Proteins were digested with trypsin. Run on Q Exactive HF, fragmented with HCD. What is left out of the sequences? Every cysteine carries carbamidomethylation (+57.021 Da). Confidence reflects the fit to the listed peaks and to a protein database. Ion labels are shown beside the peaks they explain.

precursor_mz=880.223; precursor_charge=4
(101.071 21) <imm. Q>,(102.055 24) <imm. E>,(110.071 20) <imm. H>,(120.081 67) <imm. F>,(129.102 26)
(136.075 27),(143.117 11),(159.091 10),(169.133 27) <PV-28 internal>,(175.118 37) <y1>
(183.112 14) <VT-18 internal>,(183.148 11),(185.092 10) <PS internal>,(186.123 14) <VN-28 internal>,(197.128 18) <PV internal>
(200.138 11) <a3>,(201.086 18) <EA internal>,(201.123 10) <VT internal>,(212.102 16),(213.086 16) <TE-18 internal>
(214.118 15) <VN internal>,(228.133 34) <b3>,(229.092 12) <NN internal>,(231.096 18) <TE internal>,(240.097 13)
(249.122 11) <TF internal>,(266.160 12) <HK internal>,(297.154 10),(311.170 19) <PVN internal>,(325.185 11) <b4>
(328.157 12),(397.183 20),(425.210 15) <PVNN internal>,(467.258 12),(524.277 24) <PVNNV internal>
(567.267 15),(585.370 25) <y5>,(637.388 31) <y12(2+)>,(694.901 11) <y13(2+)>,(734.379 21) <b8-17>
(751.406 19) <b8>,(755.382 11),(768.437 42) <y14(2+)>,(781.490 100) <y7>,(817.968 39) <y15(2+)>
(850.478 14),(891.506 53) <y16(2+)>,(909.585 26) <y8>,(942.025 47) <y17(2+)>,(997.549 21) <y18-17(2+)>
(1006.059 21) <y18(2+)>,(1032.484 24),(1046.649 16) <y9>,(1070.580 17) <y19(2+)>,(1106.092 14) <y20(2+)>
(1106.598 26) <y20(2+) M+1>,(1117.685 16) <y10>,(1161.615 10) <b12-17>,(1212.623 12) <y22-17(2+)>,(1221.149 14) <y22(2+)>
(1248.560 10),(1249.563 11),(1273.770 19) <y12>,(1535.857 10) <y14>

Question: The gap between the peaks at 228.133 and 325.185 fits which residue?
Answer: gap=97.052; residue=proline (P); residue mass=97.053

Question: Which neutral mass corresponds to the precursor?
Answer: First m/z − 1.00728, then × 4: 3516.863 Da.

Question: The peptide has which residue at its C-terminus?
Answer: Arginine, written R.

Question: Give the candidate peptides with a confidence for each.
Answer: GGLPVNNVLNVTEAEQTFVFDGVAHKPVPSLLR
Probability: 99%

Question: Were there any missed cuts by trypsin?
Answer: None present.

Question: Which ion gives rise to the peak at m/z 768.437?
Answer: m/z 768.437 is identified as y14(2+), representing the last 14 residues (FDGVAHKPVPSLLR), charge 2+.

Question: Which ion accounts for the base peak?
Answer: Peak m/z 781.490 -> y7: the last 7 residues (PVPSLLR), charge 1+.